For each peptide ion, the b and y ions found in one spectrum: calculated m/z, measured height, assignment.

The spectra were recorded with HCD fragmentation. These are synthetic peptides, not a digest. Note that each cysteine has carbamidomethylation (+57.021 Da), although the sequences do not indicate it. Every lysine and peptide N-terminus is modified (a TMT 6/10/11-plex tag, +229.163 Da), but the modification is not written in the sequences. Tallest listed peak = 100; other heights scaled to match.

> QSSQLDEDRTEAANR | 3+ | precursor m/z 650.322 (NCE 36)
[175.1190:34] y1
[289.1619:4] y2
[358.2288:15] b1
[360.1990:6] y3
[409.2174:60] y7²⁺
[431.2361:27] y4
[445.2608:11] b2
[466.7309:49] y8²⁺
[531.2521:100] y9²⁺
[532.2928:14] b3
[560.2787:11] y5
[588.7656:4] y10²⁺
[644.8202:11] b9²⁺
[645.3077:10] y11²⁺
[660.3514:36] b4
[661.3264:28] y6
[695.3440:3] b10²⁺
[709.3369:2] y12²⁺
[752.8530:8] y13²⁺
[759.8653:26] b11²⁺
[773.4355:10] b5
[795.3839:23] b12²⁺
[796.3690:28] y14²⁺
[817.4275:6] y7
[830.9024:25] b13²⁺
[887.9239:46] b14²⁺
[888.4624:72] b6
[1017.5050:13] b7
[1061.4971:1] y9
[1132.5320:16] b8

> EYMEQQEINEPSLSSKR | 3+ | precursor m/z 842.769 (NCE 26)
[175.1190:8] y1
[353.7241:2] y4²⁺
[359.2128:13] b1
[502.3085:100] y7²⁺
[522.2761:9] b2
[566.8298:9] y8²⁺
[623.8513:13] y9²⁺
[653.3166:11] b3
[680.3933:31] y10²⁺
[706.4409:3] y4
[744.9146:8] y11²⁺
[782.3592:21] b4
[808.9439:10] y12²⁺
[872.9732:19] y13²⁺
[906.5570:2] y6
[910.4178:15] b5
[937.4945:11] y14²⁺
[1003.0147:11] y15²⁺
[1003.6097:35] y7
[1038.4763:10] b6
[1084.5464:21] y16²⁺
[1132.6523:4] y8
[1167.5189:25] b7
[1176.5933:14] b16²⁺
[1246.6953:11] y9
[1280.6030:8] b8
[1394.6460:2] b9
[1523.6886:22] b10

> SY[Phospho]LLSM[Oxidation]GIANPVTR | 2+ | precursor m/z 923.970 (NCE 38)
[175.1190:82] y1
[276.1666:27] y2
[317.2022:48] b1
[375.2350:4] y3
[472.2878:100] y4
[560.2319:38] b2
[586.3307:34] y5
[657.3679:38] y6
[673.3160:77] b3
[770.4519:13] y7
[786.4000:64] b4
[827.4734:50] y8
[873.4321:18] b5
[974.5088:3] y9
[1061.5408:8] y10
[1077.4889:7] b7
[1174.6249:3] y11
[1190.5730:5] b8
[1375.6531:6] b10

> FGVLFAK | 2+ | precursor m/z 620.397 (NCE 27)
[376.2757:51] y1
[377.2386:71] b1
[434.2601:25] b2
[447.3128:58] y2
[533.3285:92] b3
[594.3813:100] y3
[646.4125:79] b4
[707.4653:92] y4
[793.4810:36] b5
[806.5338:15] y5
[863.5552:56] y6

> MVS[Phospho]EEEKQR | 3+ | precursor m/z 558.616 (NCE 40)
[175.1190:100] y1
[303.1775:11] y2
[330.7213:60] y3²⁺
[361.2107:52] b1
[395.2426:57] y4²⁺
[459.7639:76] y5²⁺
[460.2791:45] b2
[524.2852:32] y6²⁺

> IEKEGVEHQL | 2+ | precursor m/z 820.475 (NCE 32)
[260.1605:7] y2
[343.2543:13] b1
[397.2194:25] y3
[472.2969:11] b2
[508.3130:3] b5²⁺
[526.2620:8] y4
[557.8472:7] b6²⁺
[622.3685:58] b7²⁺
[682.3519:10] y6
[690.8980:100] b8²⁺
[754.9273:99] b9²⁺
[829.5547:6] b3
[958.5974:10] b4
[1015.6188:6] b5
[1114.6873:12] b6
[1168.6523:5] y8
[1243.7299:25] b7
[1297.6949:6] y9
[1380.7887:6] b8

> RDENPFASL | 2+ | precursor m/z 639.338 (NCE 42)
[132.1019:10] y1
[219.1339:16] y2
[372.6955:54] b4²⁺
[386.2713:4] b1
[421.2219:100] b5²⁺
[494.7561:38] b6²⁺
[501.2982:8] b2
[530.2747:11] b7²⁺
[534.2922:2] y5
[573.7907:2] b8²⁺
[744.3838:27] b4
[841.4365:2] b5
[988.5049:5] b6
[1059.5421:2] b7

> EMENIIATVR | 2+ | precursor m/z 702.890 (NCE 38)
[175.1190:85] y1
[274.1874:13] y2
[359.2128:53] b1
[375.2350:8] y3
[446.2722:14] y4
[490.2533:20] b2
[559.3562:12] y5
[619.2959:27] b3
[733.3388:94] b4
[786.4832:25] y7
[846.4229:100] b5
[915.5258:12] y8
[959.5070:28] b6
[1030.5441:19] b7
[1046.5663:31] y9
[1131.5917:8] b8

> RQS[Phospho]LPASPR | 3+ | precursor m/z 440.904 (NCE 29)
[175.1190:6] y1
[193.6393:5] b1²⁺
[257.6686:11] b2²⁺
[264.1505:21] y5²⁺
[272.1717:3] y2
[341.1678:17] b3²⁺
[359.2037:5] y3
[386.2713:3] b1
[397.7098:2] b4²⁺
[430.2408:9] y4
[481.7547:4] b6²⁺
[527.2936:100] y5
[573.7971:2] b8²⁺
[640.3777:18] y6

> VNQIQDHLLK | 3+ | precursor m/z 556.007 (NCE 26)
[329.2386:1] b1
[370.2550:32] y4²⁺
[376.2757:25] y1
[427.7685:9] y5²⁺
[443.2816:1] b2
[489.3598:82] y2
[491.7978:5] y6²⁺
[532.7880:100] b7²⁺
[571.3401:16] b3
[589.3300:81] b8²⁺
[602.4438:42] y3
[645.8720:21] b9²⁺
[669.3906:4] y9²⁺
[684.4242:11] b4
[739.5027:7] y4
[812.4828:8] b5
[854.5297:6] y5
[927.5097:26] b6
[982.5883:3] y6

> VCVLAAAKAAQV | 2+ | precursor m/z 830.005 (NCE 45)
[329.2386:72] b1
[489.2693:100] b2
[588.3377:52] b3
[636.3991:11] b8²⁺
[671.9177:4] b9²⁺
[701.4218:44] b4
[707.4362:2] b10²⁺
[745.4769:6] y5
[771.4655:4] b11²⁺
[772.4589:39] b5
[816.5141:5] y6
[843.4960:24] b6
[887.5512:4] y7
[914.5331:10] b7
[958.5883:3] y8
[1071.6724:1] y9